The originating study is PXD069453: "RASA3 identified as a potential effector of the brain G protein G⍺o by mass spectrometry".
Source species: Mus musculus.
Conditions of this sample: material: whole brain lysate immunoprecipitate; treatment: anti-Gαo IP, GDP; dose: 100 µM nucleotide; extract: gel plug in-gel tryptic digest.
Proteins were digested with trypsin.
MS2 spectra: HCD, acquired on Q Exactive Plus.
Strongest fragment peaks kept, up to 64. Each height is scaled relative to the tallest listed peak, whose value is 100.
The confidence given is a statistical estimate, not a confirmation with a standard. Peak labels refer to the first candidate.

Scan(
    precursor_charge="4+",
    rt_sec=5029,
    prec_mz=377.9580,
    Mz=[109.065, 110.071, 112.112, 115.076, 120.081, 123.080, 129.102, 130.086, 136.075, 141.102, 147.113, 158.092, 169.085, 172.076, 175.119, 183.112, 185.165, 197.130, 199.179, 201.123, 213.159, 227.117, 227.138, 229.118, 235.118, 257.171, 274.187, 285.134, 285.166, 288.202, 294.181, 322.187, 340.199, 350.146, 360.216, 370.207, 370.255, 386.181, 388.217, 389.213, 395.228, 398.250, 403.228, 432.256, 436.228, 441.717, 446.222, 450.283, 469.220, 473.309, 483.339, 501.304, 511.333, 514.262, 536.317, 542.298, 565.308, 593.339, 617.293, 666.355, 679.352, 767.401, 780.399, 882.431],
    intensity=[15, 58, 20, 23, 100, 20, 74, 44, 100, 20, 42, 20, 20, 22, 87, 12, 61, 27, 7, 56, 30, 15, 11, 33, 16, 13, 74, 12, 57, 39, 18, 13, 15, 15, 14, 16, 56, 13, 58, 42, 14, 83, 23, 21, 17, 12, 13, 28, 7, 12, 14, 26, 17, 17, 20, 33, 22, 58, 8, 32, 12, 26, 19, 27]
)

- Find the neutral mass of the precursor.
  Evaluating 4 × (m/z − 1.00728) gives 1507.803 Da.

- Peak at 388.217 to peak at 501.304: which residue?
  The distance between the peaks is 113.087, which fits the residue mass of leucine or isoleucine (L/I), 113.084.

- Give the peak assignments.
  y1 +K (147.113), y2 +F (294.181), y3 +T (395.228), y4 +F (542.298), y5 +H (679.352), y6 +T (780.399), b4 (388.217), b5 +I (501.304), y1-H2O (129.102), y1-NH3 (130.086), y7-H2O++ (446.222), b4-H2O (370.207), a5 (473.309), int(THF) (386.181), imm. H (110.071), imm. F (120.081)

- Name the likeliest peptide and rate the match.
  KTTGIVETHFTFK (secure)

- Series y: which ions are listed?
  y1, y2, y3, y4, y5 and y6.

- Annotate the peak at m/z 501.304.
  The ion observed at m/z 501.304 is b5. It represents the first 5 residues (KTTGI), charge 1+.

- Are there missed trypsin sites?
  1, located after K1.